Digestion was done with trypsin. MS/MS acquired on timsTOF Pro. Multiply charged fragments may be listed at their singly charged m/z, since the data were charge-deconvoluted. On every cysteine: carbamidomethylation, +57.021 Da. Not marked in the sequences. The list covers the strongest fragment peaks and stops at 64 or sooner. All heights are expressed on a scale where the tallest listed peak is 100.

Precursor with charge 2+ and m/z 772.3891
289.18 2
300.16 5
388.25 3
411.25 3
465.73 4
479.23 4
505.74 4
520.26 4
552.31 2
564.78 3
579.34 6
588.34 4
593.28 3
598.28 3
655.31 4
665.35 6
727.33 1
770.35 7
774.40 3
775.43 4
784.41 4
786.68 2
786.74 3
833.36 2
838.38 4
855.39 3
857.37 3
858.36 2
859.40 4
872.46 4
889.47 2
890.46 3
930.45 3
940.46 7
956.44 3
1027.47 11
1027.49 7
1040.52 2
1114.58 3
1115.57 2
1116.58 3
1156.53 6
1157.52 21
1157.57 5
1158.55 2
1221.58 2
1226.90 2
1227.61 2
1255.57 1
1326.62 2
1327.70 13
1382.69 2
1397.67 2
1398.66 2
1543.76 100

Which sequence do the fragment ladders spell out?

Precursor: m/z 772.3891; charge: 2+; neutral mass: 1542.764 Da.

y series (read from the C-terminus; start 19.018, water plus a proton):
y ion 289.18: +270.16 = a gap that fits N + R (order open)
y ion 388.25: +99.07 = V
y ion 588.34: +200.09 = a gap that fits A + E (order open)
y ion 889.47: +301.13 = a stretch of undetermined residues
y ion 1114.58: +225.11 = a gap that fits P + Q (order open)
y ion 1327.70: +213.12 = a gap that fits G + R, or N + V (order open)
Mass difference, last y ion to MH+: 216.07 = a gap that fits D + T, or E + S (order open)

b series, read from the N-terminus, beginning at a proton (1.007):
b ion 655.31: +654.30 = a stretch of undetermined residues
b ion 770.35: +115.04 = D
b ion 857.37: +87.02 = S
b ion 956.44: +99.07 = V
b ion 1027.47: +71.03 = A
b ion 1255.57: +228.10 = a gap that fits D + L/I, or E + V, or M + P, or N + N (order open)
b ion 1326.62: +71.05 = A
b ion 1397.67: +71.05 = A
Taking water and the last b ion from MH+ leaves 128.09 = K

Joining the ladders at b 1027.47 and y 388.25: 129.06 = E

Result: [216.07 Da][213.12 Da][225.11 Da]DSVAEVAAK, incomplete where a mass is shown.

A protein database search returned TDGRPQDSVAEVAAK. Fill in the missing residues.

TD accounts for the 216.07 gap (calc. 216.075).
GR accounts for the 213.12 gap (calc. 213.123).
PQ accounts for the 225.11 gap (calc. 225.111).
Whole peptide: calculated 1542.764 Da, measured 1542.764.

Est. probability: 99%
Assigned peaks: y3 289.18, y4 388.25, y6 588.34, y9 889.47, y11 1114.58, y13 1327.70, b6 655.31, b7 770.35, b8 857.37, b9 956.44, b10 1027.47, b11 1156.53, b12 1255.57, b13 1326.62, b14 1397.67, b10-NH3 2+ 505.74, p 1543.76, internal VAE 300.16, internal PQDSVA 598.28